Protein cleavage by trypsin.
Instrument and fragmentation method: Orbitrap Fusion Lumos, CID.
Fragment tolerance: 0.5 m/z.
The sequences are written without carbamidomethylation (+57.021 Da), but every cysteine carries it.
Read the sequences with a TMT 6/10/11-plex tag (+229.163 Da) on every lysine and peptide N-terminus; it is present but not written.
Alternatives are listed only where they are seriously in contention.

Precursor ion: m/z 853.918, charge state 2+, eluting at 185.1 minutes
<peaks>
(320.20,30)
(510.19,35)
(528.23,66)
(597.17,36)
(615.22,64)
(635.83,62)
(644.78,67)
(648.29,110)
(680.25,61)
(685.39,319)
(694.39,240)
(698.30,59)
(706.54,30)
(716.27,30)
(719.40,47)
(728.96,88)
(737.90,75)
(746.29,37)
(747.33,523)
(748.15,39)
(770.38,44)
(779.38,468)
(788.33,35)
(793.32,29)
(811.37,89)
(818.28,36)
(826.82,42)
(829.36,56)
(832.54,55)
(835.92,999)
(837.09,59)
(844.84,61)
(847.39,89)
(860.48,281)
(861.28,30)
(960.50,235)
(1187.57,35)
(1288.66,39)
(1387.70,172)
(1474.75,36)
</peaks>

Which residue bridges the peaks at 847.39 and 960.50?
It works out to 113.11, which fits leucine or isoleucine (L/I) (residue mass 113.08).

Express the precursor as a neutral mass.
Evaluating 2 × (m/z − 1.00728) gives 1705.821 Da.

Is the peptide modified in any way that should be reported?
Negative.

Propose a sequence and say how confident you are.
ECEVLPDDTVSTL 99%

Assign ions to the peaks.
- y3, 320.20
- b3, 648.29
- a4, 719.40
- b4, 747.33
- b4 M+1, 748.15
- y8-H2O, 829.36
- a5, 832.54
- prec-H2O 2+, 844.84
- y8, 847.39
- b5, 860.48
- y9, 960.50
- b8, 1187.57
- b9, 1288.66
- b10, 1387.70
- b11, 1474.75

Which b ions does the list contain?
b3, b4, b5, b8, b9, b10 and b11.

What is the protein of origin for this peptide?
Cytosolic 10-formyltetrahydrofolate dehydrogenase (Aldh1l1, P28037), residues 151 to 163 (not unique: other genes encoding it, 1).